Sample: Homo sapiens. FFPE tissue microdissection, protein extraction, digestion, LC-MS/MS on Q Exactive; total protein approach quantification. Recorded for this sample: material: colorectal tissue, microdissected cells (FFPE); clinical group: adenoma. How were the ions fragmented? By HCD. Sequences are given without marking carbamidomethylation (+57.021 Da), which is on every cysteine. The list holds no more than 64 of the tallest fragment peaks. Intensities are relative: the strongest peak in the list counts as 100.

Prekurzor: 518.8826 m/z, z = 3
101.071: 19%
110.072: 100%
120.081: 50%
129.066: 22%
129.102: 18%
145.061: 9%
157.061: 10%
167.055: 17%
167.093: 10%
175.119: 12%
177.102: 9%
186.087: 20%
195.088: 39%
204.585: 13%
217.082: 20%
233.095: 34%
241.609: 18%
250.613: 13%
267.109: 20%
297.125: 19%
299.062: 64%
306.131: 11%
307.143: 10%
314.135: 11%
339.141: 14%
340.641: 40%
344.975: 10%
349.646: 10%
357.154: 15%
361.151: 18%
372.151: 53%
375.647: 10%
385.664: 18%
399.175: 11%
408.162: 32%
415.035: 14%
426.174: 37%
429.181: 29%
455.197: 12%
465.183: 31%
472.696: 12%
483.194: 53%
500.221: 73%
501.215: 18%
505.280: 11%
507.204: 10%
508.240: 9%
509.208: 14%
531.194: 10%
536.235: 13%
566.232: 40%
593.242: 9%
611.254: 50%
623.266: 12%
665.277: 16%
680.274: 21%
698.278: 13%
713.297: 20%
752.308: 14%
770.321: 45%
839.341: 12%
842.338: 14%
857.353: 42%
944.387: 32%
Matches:
* HGSGSGQSSGFGHHES (99%)
Modified residues: none
Chemical formula: C62H87N23O25
Monoisotopic mass: 1553.6243 Da
Matched intensity: 71%
Bonds covered: 11 of 15
Identified fragments: immonium Q = 101.071 | immonium H = 110.072 | immonium F = 120.081 | int GS = 145.061 | a2 = 167.093 | int GQ = 186.087 | b2 = 195.088 | b5-H2O++ = 204.585 | y2-H2O = 217.082 | b6-H2O++ = 233.095 | int HE = 267.109 | b7-H2O++ = 297.125 | b7++ = 306.131 | b4 = 339.141 | b8-H2O++ = 340.641 | b8++ = 349.646 | y6++ = 357.154 | y3 = 372.151 | y7++ = 385.664 | int GFGH = 399.175 | b5-H2O = 408.162 | b5 = 426.174 | y8++ = 429.181 | a6 = 455.197 | b6-H2O = 465.183 | y9++ = 472.696 | b6 = 483.194 | y4 = 509.208 | y5 = 566.232 | b7-H2O = 593.242 | b7 = 611.254 | b8-H2O = 680.274 | b8 = 698.278 | y6 = 713.297 | y7-H2O = 752.308 | y7 = 770.321 | y8-H2O = 839.341 | b10 = 842.338 | y8 = 857.353 | y9 = 944.387